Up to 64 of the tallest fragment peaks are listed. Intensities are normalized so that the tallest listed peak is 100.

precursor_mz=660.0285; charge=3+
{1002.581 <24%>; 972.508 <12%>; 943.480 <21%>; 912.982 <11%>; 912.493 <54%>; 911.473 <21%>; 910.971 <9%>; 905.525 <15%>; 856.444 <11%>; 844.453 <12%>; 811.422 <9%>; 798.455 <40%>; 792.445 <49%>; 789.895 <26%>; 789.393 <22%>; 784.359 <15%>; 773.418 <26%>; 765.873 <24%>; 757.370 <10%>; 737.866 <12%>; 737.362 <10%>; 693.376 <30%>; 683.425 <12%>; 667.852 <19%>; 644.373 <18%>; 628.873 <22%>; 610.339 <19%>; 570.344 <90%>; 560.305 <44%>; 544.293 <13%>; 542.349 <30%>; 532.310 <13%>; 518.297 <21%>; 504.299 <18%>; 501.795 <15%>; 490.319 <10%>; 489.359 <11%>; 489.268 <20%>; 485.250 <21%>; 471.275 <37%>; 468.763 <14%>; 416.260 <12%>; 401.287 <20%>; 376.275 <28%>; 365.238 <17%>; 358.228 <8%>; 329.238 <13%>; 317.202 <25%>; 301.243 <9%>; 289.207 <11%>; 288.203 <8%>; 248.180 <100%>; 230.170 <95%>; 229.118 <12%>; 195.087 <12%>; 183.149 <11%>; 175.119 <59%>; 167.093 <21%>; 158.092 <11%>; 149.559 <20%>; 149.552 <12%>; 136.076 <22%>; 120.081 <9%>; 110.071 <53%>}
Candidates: {"(tmt)-SPGVIDNPLVM(ox)H(cam)QLR": "90%"}
Theoretical neutral mass: 1977.0669 Da | Precursor mass error: -1.6 ppm | Intensity explained: 46% | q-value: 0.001 | Precursor neutral mass: 1977.064 Da
Fragment ions:
110.071: imm H
158.092: y1-NH3+
175.119: y1+
230.170: tag ion
288.203: y2+
289.207: a1+
317.202: b1+
416.260: y3+
471.275: b3+
542.349: a4+
570.344: b4+
610.339: y4+
683.425: b5+
693.376: y5-CH4SO+
757.370: y5+
792.445: y6-CH4SO+
798.455: b6+
856.444: y6+
905.525: y7-CH4SO+
912.493: b7+
1002.581: y8-CH4SO+

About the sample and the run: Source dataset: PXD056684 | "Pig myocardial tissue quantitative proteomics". The origin of the sample is Sus scrofa domesticus. Recorded for this sample: strain: Large White; material: myocardial tissue. The protease here was trypsin. Peptides were fragmented with HCD and the spectra were recorded on Orbitrap Fusion.